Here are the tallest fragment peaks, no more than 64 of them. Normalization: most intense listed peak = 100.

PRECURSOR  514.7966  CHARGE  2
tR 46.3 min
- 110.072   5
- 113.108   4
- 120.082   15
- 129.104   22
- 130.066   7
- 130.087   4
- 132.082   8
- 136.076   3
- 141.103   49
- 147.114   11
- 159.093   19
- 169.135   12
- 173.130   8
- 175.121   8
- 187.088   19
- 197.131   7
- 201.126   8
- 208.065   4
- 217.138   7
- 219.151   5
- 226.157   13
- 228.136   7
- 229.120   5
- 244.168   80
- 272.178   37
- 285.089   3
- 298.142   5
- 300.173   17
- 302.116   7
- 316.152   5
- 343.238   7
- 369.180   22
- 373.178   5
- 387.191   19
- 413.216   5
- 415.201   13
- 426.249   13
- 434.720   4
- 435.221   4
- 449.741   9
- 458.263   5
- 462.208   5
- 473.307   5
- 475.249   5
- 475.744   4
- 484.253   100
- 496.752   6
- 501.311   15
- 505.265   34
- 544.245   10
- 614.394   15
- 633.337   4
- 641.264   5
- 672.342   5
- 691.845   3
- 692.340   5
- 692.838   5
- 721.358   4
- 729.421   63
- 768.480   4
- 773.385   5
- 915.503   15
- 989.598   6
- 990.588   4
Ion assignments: [(244.168, "y2"), (729.421, "y7"), (272.178, "a2"), (129.104, "y1-H2O"), (387.191, "internal-DISA"), (159.093, "immonium W"), (300.173, "b2"), (614.394, "y6"), (915.503, "y8"), (501.311, "y5"), (415.201, "b3"), (226.157, "y2-H2O"), (147.114, "y1"), (449.741, "y8-NH3²⁺"), (343.238, "y3"), (298.142, "internal-DIS-H2O"), (316.152, "internal-DIS"), (130.087, "y1-NH3")]
ID: LWDISAVPK (high)
Mods: none
Elemental formula: C49H77N11O13
Monoisotopic mass: 1027.5702 Da
Explained intensity: 44%
Bond coverage: 7 of 8
Protein match: Histone-binding protein RBBP4 (RBBP4, Q09028)
Location: 204-212
Order not fixed by the main ion series: S5-A6

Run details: The sample is from Homo sapiens. The fragmentation method was HCD.